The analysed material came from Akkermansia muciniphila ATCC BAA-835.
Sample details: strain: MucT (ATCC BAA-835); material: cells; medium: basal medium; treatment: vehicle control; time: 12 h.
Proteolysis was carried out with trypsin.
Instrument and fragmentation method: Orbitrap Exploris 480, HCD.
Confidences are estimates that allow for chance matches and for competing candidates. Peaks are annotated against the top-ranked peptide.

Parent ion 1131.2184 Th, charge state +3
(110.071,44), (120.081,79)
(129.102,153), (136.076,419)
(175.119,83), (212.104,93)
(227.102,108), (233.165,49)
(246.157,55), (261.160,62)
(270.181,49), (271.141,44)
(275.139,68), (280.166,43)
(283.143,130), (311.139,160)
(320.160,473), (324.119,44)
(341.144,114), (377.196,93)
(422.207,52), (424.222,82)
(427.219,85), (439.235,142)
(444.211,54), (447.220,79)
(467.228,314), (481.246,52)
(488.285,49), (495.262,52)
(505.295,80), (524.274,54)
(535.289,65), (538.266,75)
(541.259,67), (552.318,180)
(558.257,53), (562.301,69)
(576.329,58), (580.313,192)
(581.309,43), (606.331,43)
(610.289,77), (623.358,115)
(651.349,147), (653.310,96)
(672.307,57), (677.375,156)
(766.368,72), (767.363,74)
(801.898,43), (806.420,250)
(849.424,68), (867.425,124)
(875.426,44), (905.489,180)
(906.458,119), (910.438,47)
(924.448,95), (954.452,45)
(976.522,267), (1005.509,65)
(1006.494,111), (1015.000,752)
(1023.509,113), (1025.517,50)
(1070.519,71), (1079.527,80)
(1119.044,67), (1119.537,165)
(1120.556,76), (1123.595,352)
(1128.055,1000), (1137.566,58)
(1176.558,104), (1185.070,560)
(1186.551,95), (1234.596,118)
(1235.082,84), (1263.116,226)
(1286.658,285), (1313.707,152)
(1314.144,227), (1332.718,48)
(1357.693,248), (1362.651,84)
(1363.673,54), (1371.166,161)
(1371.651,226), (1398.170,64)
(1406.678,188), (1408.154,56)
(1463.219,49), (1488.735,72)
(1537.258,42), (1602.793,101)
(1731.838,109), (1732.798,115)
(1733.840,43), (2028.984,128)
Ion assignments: 175.12 y1+, 246.16 y2+, 377.20 y3+, 505.30 y4+, 576.33 y5+, 677.38 y6+, 806.42 y7+, 905.49 y8+, 976.52 y9+, 1123.60 y10+, 562.30 y10++, 1286.66 y11+, 1357.69 y12+, 1488.74 y13+, 1602.79 y14+, 801.90 y14++, 1731.84 y15+, 2028.98 y18+, 1015.00 y18++, 1079.53 y19++, 1128.06 y20++, 1185.07 y21++, 1263.12 y23++, 1371.17 y25++, 1406.68 y26++, 1463.22 y27++, 320.16 b3+, 467.23 b4+, 580.31 b5+, 651.35 b6+, 766.37 b7+, 867.43 b8+, 924.45 b9+, 1023.51 b10+, 1137.57 b11+, 1234.60 b12+, 1363.67 b13+, 1006.49 y18-NH3++, 1070.52 y19-H2O++, 1119.04 y20-H2O++, 1176.56 y21-NH3++, 1362.65 y25-NH3++, 1398.17 y26-NH3++, 849.42 b8-H2O+, 1005.51 b10-H2O+, 1119.54 b11-H2O+, 129.10 a2+, 439.24 a4+, 552.32 a5+, 623.36 a6+, 212.10 int NP, 227.10 int PE, 233.17 int FL-CO, 261.16 int FL, 271.14 int GVN, 283.14 int YF-CO, 311.14 int YF, 341.14 int NPE, 424.22 int YFL, 427.22 int EPTV, 444.21 int TVEN, 481.25 int YFAV, 495.26 int YFLA, 524.27 int PEPTV, 541.26 int PTVEN, 672.31 int PTVENM, 120.08 imm F, 136.08 imm Y
Candidates:
#1 GVYFLADTGVNPEPTVENMAYFAVETAKMAR	0.99
PTMs: none
Elemental formula: C152H231N37O47S2
Monoisotopic mass: 3390.6264 Da
Intensity explained: 81%
Backbone bonds with an ion: 26 of 30
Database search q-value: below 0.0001
Protein match: Phosphate acetyltransferase (Amuc_1428, B2UKX7)
Protein positions: 179-209